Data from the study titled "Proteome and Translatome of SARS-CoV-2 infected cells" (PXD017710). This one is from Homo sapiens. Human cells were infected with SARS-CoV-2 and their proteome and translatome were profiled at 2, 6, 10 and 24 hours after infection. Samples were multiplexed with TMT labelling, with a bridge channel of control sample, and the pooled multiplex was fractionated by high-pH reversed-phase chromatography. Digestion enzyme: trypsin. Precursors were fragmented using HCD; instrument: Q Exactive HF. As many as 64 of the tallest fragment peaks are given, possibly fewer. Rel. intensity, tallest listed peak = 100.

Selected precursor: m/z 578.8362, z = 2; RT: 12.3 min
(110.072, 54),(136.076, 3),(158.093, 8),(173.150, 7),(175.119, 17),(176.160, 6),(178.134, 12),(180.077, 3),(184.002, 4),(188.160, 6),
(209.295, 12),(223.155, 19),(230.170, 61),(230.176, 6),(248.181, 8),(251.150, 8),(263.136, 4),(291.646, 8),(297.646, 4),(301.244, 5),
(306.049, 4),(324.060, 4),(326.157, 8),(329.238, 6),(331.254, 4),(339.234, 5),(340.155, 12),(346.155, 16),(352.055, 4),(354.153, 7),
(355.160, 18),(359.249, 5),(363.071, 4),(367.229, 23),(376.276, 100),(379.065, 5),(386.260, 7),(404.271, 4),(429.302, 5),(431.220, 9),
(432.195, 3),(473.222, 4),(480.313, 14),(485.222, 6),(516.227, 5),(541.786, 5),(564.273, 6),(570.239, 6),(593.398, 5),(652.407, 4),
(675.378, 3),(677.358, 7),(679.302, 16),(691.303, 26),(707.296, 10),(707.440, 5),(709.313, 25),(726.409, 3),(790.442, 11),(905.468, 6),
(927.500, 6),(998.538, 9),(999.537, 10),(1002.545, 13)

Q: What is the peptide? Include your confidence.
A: [+229.1629]-HIINTSSR
Assignment confidence: very strong, 98%
Other contenders: none in contention

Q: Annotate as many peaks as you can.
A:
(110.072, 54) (immonium H),(136.076, 3) (?),(158.093, 8) (y1-NH3),(173.150, 7) (?),(175.119, 17) (y1),(176.160, 6) (?),(178.134, 12) (?),(180.077, 3) (?),(184.002, 4) (?),(188.160, 6) (?),
(209.295, 12) (?),(223.155, 19) (?),(230.170, 61) (tag ion),(230.176, 6) (?),(248.181, 8) (?),(251.150, 8) (?),(263.136, 4) (?),(291.646, 8) (?),(297.646, 4) (?),(301.244, 5) (?),
(306.049, 4) (?),(324.060, 4) (?),(326.157, 8) (?),(329.238, 6) (?),(331.254, 4) (?),(339.234, 5) (a1),(340.155, 12) (?),(346.155, 16) (?),(352.055, 4) (?),(354.153, 7) (?),
(355.160, 18) (?),(359.249, 5) (?),(363.071, 4) (?),(367.229, 23) (b1),(376.276, 100) (?),(379.065, 5) (?),(386.260, 7) (?),(404.271, 4) (?),(429.302, 5) (?),(431.220, 9) (?),
(432.195, 3) (?),(473.222, 4) (?),(480.313, 14) (b2),(485.222, 6) (?),(516.227, 5) (?),(541.786, 5) (?),(564.273, 6) (y5),(570.239, 6) (?),(593.398, 5) (b3),(652.407, 4) (?),
(675.378, 3) (?),(677.358, 7) (y6),(679.302, 16) (?),(691.303, 26) (?),(707.296, 10) (?),(707.440, 5) (b4),(709.313, 25) (?),(726.409, 3) (?),(790.442, 11) (y7),(905.468, 6) (?),
(927.500, 6) (?),(998.538, 9) (?),(999.537, 10) (?),(1002.545, 13) (?)

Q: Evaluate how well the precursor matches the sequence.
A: Calculation gives m/z 578.8354, hence an error of +1.3 ppm.